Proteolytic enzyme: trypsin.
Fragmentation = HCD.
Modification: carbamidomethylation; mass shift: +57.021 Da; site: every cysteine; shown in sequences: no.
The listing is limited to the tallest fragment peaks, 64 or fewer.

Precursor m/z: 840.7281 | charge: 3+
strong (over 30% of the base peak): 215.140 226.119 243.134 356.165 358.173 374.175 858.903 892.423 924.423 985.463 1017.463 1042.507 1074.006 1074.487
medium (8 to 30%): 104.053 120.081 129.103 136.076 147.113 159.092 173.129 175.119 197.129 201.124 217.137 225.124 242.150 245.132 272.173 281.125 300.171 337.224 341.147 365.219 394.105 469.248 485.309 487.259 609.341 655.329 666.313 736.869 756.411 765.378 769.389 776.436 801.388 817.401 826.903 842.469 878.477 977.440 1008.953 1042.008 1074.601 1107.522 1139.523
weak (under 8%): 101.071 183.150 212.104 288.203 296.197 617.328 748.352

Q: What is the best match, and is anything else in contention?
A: ELMLWMDEVNLQM(+15.99)DAQERPR - almost certain, 99%

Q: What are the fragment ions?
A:
101.07,imm(Q)
104.05,imm(M)
159.09,imm(W)
175.12,y1+
215.14,a2+
217.14,internal LM-CO
225.12,b2-H2O+
242.15,internal LQ
243.13,b2+
245.13,internal LM
272.17,y2+
300.17,internal LW
356.17,b3-H2O+
374.18,b3+
469.25,b4-H2O+
487.26,b4+
655.33,b5-H2O+
736.87,y12++
756.41,y6+
769.39,y13-CH4SO++
801.39,y13++
826.90,y14-CH4SO++
858.90,y14++
892.42,y15-CH4SO++
924.42,y15++
985.46,y16-CH4SO++
1008.95,y16-NH3++
1017.46,y16++
1042.01,y17-CH4SO++
1042.51,y17-CH4SO++ isotope
1074.01,y17++
1107.52,y18-CH4SO++
1139.52,y18++

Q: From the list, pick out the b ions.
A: b2, b3 and b4.

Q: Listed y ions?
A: y1, y2, y6, y12, y13, y14, y15, y16, y17 and y18.

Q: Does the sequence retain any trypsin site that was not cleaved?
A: There are none.